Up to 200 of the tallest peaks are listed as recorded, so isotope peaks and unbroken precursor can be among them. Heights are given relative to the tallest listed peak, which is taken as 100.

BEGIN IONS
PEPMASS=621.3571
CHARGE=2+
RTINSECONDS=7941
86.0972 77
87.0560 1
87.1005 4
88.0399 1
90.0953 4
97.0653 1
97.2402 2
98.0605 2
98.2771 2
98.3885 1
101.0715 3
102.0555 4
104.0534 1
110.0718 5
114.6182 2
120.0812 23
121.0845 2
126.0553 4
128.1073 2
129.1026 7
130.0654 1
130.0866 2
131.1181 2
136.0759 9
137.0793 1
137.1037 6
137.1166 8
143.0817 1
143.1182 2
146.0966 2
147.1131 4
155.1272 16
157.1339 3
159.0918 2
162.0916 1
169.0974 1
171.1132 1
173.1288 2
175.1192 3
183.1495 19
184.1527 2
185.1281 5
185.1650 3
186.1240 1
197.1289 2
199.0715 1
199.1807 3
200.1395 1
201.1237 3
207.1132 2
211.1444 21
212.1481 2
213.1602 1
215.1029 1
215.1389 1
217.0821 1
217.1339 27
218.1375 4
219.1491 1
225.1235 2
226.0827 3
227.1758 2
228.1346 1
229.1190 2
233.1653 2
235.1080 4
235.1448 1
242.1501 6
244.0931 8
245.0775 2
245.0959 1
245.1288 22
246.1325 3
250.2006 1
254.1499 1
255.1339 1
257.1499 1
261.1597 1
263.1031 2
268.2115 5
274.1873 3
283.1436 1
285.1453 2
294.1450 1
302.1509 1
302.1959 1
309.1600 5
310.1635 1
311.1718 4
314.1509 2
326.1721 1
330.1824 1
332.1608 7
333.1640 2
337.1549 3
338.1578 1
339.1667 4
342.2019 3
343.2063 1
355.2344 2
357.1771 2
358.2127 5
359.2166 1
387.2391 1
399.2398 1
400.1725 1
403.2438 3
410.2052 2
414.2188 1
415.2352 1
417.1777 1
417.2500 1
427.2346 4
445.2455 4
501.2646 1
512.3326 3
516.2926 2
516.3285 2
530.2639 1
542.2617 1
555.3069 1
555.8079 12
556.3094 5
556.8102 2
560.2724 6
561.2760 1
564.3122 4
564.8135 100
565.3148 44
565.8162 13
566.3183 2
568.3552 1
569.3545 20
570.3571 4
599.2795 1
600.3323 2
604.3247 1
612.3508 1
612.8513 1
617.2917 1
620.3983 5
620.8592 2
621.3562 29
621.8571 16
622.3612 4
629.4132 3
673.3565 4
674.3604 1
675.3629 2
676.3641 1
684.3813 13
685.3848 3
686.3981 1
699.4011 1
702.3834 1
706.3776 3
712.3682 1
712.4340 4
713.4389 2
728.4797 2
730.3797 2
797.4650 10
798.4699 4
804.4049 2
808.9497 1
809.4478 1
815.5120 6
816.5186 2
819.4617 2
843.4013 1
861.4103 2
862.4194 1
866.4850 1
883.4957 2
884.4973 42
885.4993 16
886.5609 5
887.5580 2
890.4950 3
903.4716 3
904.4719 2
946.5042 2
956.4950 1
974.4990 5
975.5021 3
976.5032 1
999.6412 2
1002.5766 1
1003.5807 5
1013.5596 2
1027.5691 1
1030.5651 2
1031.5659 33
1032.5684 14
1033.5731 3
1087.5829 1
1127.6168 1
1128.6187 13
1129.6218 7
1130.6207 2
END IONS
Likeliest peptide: IPFSLDGPFIK[+8.0142]
Confidence: firm
Precursor mass error: +4.0 ppm; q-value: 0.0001; Measured neutral mass: 1240.700 Da
Ions assigned: y1 (155.1272), y2 (268.2115), y4 (512.3326), y5 (569.3545), y6 (684.3813), y7 (797.4650), y7++ (399.2398), y8 (884.4973), y9 (1031.5659), y10 (1128.6187), y10++ (564.8135), b2 (211.1444), b3 (358.2127), b4 (445.2455), b6 (673.3565), b7 (730.3797), b9 (974.4990), b10 (1087.5829), y1-H2O (137.1166), y2-H2O (250.2006), y8-H2O (866.4850), y9-H2O (1013.5596), y10-H2O++ (555.8079), b4-H2O (427.2346), b7-H2O (712.3682), b9-H2O (956.4950), a2 (183.1495), a4 (417.2500), a7 (702.3834), a9 (946.5042), precursor-H2O++ (612.3508), precursor++ (621.3562), SL-CO internal (173.1288), SL internal (201.1237), FS-CO internal (207.1132), PF-CO internal (217.1339), LD internal (229.1190), FI-CO internal (233.1653), FS internal (235.1080), PF internal (245.1288), FI internal (261.1597), GPF internal (302.1509), PFS-H2O internal (314.1509), PFS internal (332.1608), GPFI internal (415.2352), DGPF internal (417.1777), PFSLD internal (560.2724), PFSLDG internal (617.2917), imm. L/I (86.0972), imm. D (88.0399), imm. F (120.0812), imm. L/I 13C (87.1005), imm. F 13C (121.0845), a2 13C (184.1527), b2 13C (212.1481), PF-CO internal 13C (218.1375), PF internal 13C (246.1325), PFS internal 13C (333.1640), b3 13C (359.2166), y10-H2O++ 13C (556.3094), y10-H2O++ 13C2 (556.8102), PFSLD internal 13C (561.2760), y10++ 13C (565.3148), y10++ 13C2 (565.8162), y10++ 13C3 (566.3183), y5 13C (570.3571), precursor-H2O++ 13C (612.8513), precursor++ 13C (621.8571), precursor++ 13C2 (622.3612), b6 13C (674.3604), y6 13C (685.3848), y7 13C (798.4699), y8 13C (885.4993), b9 13C (975.5021), b9 13C2 (976.5032), y9 13C (1032.5684), y9 13C2 (1033.5731), y10 13C (1129.6218), y10 13C2 (1130.6207)

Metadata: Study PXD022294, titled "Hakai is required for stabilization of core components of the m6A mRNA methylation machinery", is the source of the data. The sample material stems from Drosophila melanogaster. Recorded for this sample: strain: S2R+; material: cells; silac mix: Hakai knockdown (heavy) vs lacZ control knockdown (light), forward. Enzymatic digestion was performed using trypsin. The peptide ions were fragmented by HCD; the mass spectrometer was Q Exactive Plus.